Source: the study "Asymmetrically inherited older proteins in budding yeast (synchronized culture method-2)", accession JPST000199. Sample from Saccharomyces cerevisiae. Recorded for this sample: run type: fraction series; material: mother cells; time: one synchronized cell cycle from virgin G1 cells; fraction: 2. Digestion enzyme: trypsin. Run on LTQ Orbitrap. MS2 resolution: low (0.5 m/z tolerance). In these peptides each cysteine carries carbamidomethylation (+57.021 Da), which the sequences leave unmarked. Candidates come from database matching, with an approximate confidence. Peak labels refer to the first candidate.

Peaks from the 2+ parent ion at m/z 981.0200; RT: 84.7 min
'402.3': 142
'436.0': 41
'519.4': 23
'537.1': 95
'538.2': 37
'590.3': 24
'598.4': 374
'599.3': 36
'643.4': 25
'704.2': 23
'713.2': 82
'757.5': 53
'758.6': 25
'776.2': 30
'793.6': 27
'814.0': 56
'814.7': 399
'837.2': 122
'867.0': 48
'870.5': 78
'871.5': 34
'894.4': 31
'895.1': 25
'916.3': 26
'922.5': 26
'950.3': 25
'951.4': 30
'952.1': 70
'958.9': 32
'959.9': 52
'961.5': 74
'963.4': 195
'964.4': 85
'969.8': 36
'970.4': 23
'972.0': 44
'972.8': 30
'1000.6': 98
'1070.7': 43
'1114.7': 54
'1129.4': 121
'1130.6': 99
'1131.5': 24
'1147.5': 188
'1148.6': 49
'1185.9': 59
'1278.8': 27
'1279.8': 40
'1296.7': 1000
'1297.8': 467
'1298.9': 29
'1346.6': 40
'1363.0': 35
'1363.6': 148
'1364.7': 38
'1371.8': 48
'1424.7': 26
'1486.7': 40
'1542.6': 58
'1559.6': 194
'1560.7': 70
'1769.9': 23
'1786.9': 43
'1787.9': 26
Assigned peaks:
ion	m/z
y3	402.3
b3	436.0
b4	537.1
b4 13C	538.2
y5	643.4
y12^2	713.2
y6	757.5
y6 13C	758.6
y14^2	837.2
y7	870.5
y7 13C	871.5
y8	969.8
precursor-18^2	972.0
y9	1070.7
y11-18	1278.8
y11	1296.7
y11 13C	1297.8
y12	1424.7
b13-17	1542.6
b13	1559.6
b13 13C	1560.7
b15	1786.9
What it could be:
1. [+42.0106]-MDFTKPETVLNLQNIR 99%
PTMs: acetylation on the N-terminus
Mass error: +8.5 ppm
Matched intensity: 48%
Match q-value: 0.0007
Source protein: Chorismate mutase (ARO7, P32178)
Taxon: Saccharomyces cerevisiae
Residues the ladder does not order: M1-D2, P6-E7, L12-Q13, N14-I15